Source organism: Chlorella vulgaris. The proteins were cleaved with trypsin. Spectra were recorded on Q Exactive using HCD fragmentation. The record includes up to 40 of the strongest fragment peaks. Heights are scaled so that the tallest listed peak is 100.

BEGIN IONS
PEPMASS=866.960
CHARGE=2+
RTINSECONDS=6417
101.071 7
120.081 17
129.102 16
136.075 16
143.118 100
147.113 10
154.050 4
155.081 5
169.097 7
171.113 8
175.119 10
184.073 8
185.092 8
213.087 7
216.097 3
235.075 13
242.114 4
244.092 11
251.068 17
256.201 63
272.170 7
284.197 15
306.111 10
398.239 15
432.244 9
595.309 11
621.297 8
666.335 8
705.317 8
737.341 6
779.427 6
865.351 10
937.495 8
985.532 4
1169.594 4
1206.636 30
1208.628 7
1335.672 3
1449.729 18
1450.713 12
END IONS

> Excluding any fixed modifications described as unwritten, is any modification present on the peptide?
Yes. Modification entry: carbamidomethylation on the N-terminus.

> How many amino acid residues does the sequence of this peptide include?
It contains 16 residues.

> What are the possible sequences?
[+57.0215]-IINEPTAASLAYGLDK (good, 85%)

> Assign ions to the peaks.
{"147.11": "y1+", "432.24": "y4+", "595.31": "y5+", "666.34": "y6+", "779.43": "y7+", "937.50": "y9+", "1206.64": "y12+", "1335.67": "y13+", "1449.73": "y14+", "171.11": "b1+", "284.20": "b2+", "398.24": "b3+", "129.10": "y1-H2O+", "143.12": "a1+", "256.20": "a2+", "216.10": "internal NE-CO", "244.09": "internal NE", "136.08": "imm. Y"}

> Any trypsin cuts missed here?
It has none.

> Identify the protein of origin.
Uncharacterized protein (D9Q98_000331, A0A9D4TXZ2), residues 212 to 227.